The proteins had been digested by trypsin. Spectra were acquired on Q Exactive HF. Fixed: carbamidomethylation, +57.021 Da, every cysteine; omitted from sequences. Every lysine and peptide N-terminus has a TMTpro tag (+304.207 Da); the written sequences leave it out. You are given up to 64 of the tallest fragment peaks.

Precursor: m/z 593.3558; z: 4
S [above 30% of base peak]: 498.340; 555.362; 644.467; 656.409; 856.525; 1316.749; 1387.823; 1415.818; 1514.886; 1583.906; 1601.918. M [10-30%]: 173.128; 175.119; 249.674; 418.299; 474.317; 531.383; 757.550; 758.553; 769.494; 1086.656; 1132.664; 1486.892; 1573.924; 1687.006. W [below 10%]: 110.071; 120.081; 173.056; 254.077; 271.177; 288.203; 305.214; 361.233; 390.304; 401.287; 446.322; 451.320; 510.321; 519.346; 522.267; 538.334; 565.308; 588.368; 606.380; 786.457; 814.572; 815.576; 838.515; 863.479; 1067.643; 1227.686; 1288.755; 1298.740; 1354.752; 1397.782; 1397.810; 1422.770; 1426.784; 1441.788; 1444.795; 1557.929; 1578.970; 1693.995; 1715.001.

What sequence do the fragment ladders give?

Taking the precursor at m/z 593.3558 with its charge of 4+, we get a neutral mass of 2369.394 Da.

The y ladder begins at 19.018 (water plus a proton) and is read from the C-terminus:
y1 175.119: +156.101 = R
y2 288.203: +113.084 = L/I
y3 401.287: +113.084 = L/I
y4 498.340: +97.053 = P
y5 555.362: +57.022 = G
y6 656.409: +101.047 = T
y7 769.494: +113.085 = L/I
y8 856.525: +87.031 = S
y? 1578.970: +722.445 = residues left unassigned
y? 1693.995: +115.025 = D
Interval from the last y ion to the full peptide (MH+): 676.41 = residues left unassigned

From a start of one proton (1.007), the b ions read from the N-terminal end:
b1 418.299: +417.292 = L/I with the terminal +304.21
b2 519.346: +101.047 = T
b3 606.380: +87.034 = S
b? 863.479: +257.099 = perhaps A + W, or C(+57.02) + P, or E + Q (order unknown)
b? 1132.664: +269.185 = perhaps L/I + R (order unknown)
b? 1316.749: +184.085 = perhaps P + S (order unknown)
b? 1415.818: +99.069 = V
b? 1514.886: +99.068 = V
b? 1601.918: +87.032 = S
b? 1715.001: +113.083 = L/I

The complement of y 1693.995 lies 71.03 from b 606.380: A
The complement of y 1578.970 lies 71.04 from b 863.479: A

That gives LTSADA[269.185 Da][184.085 Da]VVSLTGPLLR; these steps do not settle the rest. L stands for leucine or isoleucine, which have the same mass.

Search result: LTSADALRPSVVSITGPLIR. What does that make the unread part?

269.185 = LR (calculated 269.185)
184.085 = PS (calculated 184.085)
Peptide mass: 2369.397 Da (calculated).

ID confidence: 0.99
Explained peaks: 175.12: y1, 288.20: y2, 401.29: y3, 498.34: y4, 249.67: y4 2+, 555.36: y5, 656.41: y6, 769.49: y7, 856.53: y8, 1578.97: y15, 1694.00: y16, 418.30: b1, 519.35: b2, 606.38: b3, 863.48: b6, 1132.66: b8, 1316.75: b10, 1415.82: b11, 1514.89: b12, 1601.92: b13, 1715.00: b14, 271.18: y2-NH3, 538.33: y5-NH3, 838.52: y8-H2O, 588.37: b3-H2O, 1298.74: b10-H2O, 1397.81: b11-H2O, 1583.91: b13-H2O, 390.30: a1, 1288.76: a10, 1387.82: a11, 1486.89: a12, 1573.92: a13, 1687.01: a14, 305.21: tag ion